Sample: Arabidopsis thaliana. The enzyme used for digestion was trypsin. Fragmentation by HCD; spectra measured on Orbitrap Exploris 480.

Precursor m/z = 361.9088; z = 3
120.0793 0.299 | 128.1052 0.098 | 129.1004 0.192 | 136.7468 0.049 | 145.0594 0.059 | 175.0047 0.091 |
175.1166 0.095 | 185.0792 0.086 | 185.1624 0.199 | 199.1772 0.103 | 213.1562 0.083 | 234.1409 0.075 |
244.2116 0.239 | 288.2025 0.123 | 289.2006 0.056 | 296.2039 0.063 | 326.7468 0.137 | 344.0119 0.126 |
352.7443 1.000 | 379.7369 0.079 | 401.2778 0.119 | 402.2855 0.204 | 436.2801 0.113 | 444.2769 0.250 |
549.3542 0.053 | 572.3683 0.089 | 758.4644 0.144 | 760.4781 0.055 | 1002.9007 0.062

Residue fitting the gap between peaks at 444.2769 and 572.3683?
gap=128.0914; residue=lysine (K); residue mass=128.0950

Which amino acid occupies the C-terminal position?
K, lysine.

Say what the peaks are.
y2 (234.1409) | y4 (444.2769) | y5 (572.3683) | y7 (758.4644) | y7 2+ (379.7369) | y8 2+ (436.2801) | b2 (213.1562) | y1-H2O (129.1004) | a2 (185.1624)

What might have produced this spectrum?
VLLSVKPLSK
ID confidence: very strong, 99%

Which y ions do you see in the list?
y2, y4, y5, y7 and y8.

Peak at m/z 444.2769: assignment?
At m/z 444.2769: y4, corresponding to the last 4 residues (PLSK), charge 1+.